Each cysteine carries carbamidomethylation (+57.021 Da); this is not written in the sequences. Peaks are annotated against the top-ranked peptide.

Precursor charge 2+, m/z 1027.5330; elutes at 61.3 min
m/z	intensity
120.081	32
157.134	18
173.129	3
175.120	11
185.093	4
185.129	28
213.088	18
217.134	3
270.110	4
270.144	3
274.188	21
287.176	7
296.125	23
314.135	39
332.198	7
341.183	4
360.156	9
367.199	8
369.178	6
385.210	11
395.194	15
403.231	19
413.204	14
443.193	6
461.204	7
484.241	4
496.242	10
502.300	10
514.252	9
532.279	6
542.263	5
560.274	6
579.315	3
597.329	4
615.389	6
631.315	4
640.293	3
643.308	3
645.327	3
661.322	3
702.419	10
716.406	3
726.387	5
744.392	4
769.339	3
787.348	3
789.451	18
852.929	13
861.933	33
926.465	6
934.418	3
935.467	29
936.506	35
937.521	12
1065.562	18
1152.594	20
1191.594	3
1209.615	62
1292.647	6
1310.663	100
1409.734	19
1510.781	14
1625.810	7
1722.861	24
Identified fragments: 175.120 (y1 +R), 274.188 (y2 +V), 403.231 (y3 +E), 502.300 (y4 +V), 615.389 (y5 +L), 702.419 (y6 +S), 789.451 (y7 +S), 1065.562 (y9 +EF), 1152.594 (y10 +S), 1209.615 (y11 +G), 1310.663 (y12 +T), 1409.734 (y13 +V), 1510.781 (y14 +T), 1625.810 (y15 +D), 1722.861 (y16 +P), 861.933 (y16^2+), 935.467 (y17^2+ +F), 185.129 (b2 +AI), 332.198 (b3 +F), 645.327 (b6 +PDT), 744.392 (b7 +V), 1292.647 (y12-H2O), 852.929 (y16-H2O^2+), 926.465 (y17-H2O^2+), 726.387 (b7-H2O), 157.134 (a2), 185.093 (int(PD-CO)), 213.088 (int(PD)), 296.125 (int(PDT-H2O)), 314.135 (int(PDT)), 360.156 (int(FPD)), 413.204 (int(PDTV)), 461.204 (int(FPDT)), 514.252 (int(PDTVT)), 120.081 (imm F)
Possible peptides:
1. AIFPDTVTGSEFSSLVEVR - 99%
Elemental formula: C92H144N22O31 | Precursor mass error: +7.1 ppm | Explained intensity: 79% | Bonds covered: 16 of 18 | Protein match: Ephrin type-A receptor 7 (EPHA7, Q15375) | Taxon: Homo sapiens | Measured neutral mass: 2053.051 Da

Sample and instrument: Sample from Homo sapiens. The fragmentation method was HCD.